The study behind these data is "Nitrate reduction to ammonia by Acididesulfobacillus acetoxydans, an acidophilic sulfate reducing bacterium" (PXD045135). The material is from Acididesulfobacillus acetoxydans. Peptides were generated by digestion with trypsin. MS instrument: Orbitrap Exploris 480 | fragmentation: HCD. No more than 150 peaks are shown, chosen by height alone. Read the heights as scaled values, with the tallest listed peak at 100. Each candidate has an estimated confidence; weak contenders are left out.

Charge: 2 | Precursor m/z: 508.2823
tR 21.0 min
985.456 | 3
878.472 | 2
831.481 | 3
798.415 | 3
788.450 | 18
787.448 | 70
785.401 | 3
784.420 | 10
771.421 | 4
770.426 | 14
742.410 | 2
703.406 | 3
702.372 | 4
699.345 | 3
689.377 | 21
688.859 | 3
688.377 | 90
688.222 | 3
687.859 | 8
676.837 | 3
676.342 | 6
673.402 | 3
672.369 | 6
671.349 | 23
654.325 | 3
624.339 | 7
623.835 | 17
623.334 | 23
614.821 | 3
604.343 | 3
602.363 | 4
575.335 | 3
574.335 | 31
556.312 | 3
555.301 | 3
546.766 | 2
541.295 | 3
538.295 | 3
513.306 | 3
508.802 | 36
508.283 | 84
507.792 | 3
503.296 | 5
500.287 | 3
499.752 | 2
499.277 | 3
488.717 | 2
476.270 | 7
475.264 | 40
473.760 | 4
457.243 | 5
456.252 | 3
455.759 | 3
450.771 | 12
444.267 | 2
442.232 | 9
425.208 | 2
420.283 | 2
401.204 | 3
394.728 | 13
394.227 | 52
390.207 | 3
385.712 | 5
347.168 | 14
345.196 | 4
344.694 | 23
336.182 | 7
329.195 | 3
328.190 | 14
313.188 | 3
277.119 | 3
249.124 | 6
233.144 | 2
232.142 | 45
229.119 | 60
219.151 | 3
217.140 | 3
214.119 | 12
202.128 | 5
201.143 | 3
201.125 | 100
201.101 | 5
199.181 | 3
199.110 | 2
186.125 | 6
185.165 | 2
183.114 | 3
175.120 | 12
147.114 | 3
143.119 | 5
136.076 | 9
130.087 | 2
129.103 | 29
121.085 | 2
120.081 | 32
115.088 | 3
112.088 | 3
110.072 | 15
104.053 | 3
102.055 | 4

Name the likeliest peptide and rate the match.
DIVNVKDGR, 0.99

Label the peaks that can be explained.
175.120 -> y1; 232.142 -> y2; 347.168 -> y3; 475.264 -> y4; 574.335 -> y5; 688.377 -> y6; 344.694 -> y6²⁺; 787.448 -> y7; 394.227 -> y7²⁺; 450.771 -> y8²⁺; 229.119 -> b2; 328.190 -> b3; 442.232 -> b4; 541.295 -> b5; 784.420 -> b7; 671.349 -> y6-NH3; 336.182 -> y6-NH3²⁺; 770.426 -> y7-NH3; 385.712 -> y7-NH3²⁺; 425.208 -> b4-NH3; 201.125 -> a2; 513.306 -> a5; 499.277 -> p-H2O²⁺; 508.283 -> p²⁺; 186.125 -> int. VN-CO; 214.119 -> int. VN; 313.188 -> int. VNV; 457.243 -> int. NVKD; 112.088 -> imm. R-NH3; 202.128 -> a2 13C; 233.144 -> y2 13C; 329.195 -> b3 13C; 345.196 -> y6²⁺ 13C; 394.728 -> y7²⁺ 13C; 476.270 -> y4 13C; 575.335 -> y5 13C; 689.377 -> y6 13C; 788.450 -> y7 13C

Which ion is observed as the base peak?
That peak, m/z 201.125, is a2: the first 2 residues (DI), charge 1+, minus CO.

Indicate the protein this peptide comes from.
Sporulation protein, YlmC/YmxH (DEACI_0179, A0A8S0W563), residues 10 to 18.

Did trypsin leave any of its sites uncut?
1; cleavage was missed after K6.